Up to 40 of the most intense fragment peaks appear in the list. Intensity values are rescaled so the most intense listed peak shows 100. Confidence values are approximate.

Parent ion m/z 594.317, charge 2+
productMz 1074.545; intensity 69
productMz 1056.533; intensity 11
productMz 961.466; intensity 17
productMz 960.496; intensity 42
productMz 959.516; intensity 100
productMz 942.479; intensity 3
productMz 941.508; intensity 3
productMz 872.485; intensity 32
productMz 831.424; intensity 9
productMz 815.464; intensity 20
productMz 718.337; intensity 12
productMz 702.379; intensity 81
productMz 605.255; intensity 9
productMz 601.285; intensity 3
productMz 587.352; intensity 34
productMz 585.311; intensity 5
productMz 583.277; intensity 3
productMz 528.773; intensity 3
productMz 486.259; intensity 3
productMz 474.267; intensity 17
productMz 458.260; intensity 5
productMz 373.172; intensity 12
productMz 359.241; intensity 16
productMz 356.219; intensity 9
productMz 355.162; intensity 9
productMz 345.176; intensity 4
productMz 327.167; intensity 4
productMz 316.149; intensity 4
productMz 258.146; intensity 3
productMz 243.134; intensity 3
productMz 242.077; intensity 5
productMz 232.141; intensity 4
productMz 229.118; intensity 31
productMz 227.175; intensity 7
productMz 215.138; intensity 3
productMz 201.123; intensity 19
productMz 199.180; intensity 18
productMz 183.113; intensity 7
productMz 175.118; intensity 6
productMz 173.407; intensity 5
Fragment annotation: 175.118 is y1+, 201.123 is a2+, 229.118 is b2+, 258.146 is SGL internal, 316.149 is b3+, 345.176 is a4+, 355.162 is b4-H2O+, 359.241 is y3+, 373.172 is b4+, 458.260 is a5+, 474.267 is y4+, 486.259 is b5+, 528.773 is y10-H2O++, 583.277 is b6-H2O+, 585.311 is precursor-H2O++, 587.352 is y5+, 601.285 is b6+, 702.379 is y6+, 815.464 is y7+, 872.485 is y8+, 941.508 is y9-H2O+, 959.516 is y9+, 1056.533 is y10-H2O+, 1074.545 is y10+
Possible sequences:
  IDSGLDIDALR	99%
Monoisotopic mass: 1186.6194 Da | Intensity explained: 76% | Cleavages seen: 9 of 10 | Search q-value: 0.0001 | Species: Ferrimicrobium acidiphilum | Neutral mass: 1186.619 Da | Order not fixed by the main ion series: A9-L10

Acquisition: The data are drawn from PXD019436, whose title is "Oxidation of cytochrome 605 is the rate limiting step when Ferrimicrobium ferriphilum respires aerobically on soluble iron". Source organism: Ferrimicrobium acidiphilum DSM 19497. Sample conditions: strain: DSM 19497; material: cells. Digestion protease: trypsin. Instrument = Orbitrap Fusion; fragmentation = HCD.